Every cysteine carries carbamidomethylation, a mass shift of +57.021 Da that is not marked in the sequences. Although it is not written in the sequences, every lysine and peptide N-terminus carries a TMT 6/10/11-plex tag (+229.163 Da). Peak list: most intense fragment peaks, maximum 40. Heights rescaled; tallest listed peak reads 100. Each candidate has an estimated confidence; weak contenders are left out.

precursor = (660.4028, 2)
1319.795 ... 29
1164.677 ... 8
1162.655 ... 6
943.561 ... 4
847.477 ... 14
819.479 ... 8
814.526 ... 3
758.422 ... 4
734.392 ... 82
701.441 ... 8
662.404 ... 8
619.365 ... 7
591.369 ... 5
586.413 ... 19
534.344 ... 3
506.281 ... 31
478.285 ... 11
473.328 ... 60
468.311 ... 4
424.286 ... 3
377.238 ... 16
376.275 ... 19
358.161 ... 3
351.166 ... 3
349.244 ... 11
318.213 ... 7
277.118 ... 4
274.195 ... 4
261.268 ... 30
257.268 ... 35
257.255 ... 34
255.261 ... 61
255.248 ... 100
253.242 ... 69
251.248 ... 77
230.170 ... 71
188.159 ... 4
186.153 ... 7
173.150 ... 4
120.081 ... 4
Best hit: FEIDLPK - 99%
Theoretical neutral mass: 1318.7902 Da; Error: +0.6 ppm; Bonds covered: 6 of 6; From protein: Copper transport protein ATOX1 (A0A3Q2GCZ8); Location: 31-37; Organism: Cyprinodon variegatus; Observed mass: 1318.791 Da; Order taken from the database: none
Peak assignments: 734.392 [b4], 230.170 [cleaved tag], 473.328 [y2], 506.281 [b2], 1319.795 [precursor], 376.275 [y1], 586.413 [y3], 377.238 [b1], 847.477 [b5], 349.244 [a1], 478.285 [a2], 701.441 [y4], 819.479 [a5], 619.365 [b3], 591.369 [a3], 943.561 [y6], 120.081 [Imm-F], 358.161 [int EID], 814.526 [y5]

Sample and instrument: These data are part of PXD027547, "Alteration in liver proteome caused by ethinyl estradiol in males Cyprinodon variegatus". Species sampled: Cyprinodon variegatus. The sample: run type: fraction series; material: liver; sex: male; TMT mix: 5 ethinyl estradiol 100 ng/L pools and 5 solvent control (DMSO) pools; time: 7 days exposure. enzyme=trypsin. Mass spectrometer: LTQ Orbitrap Elite.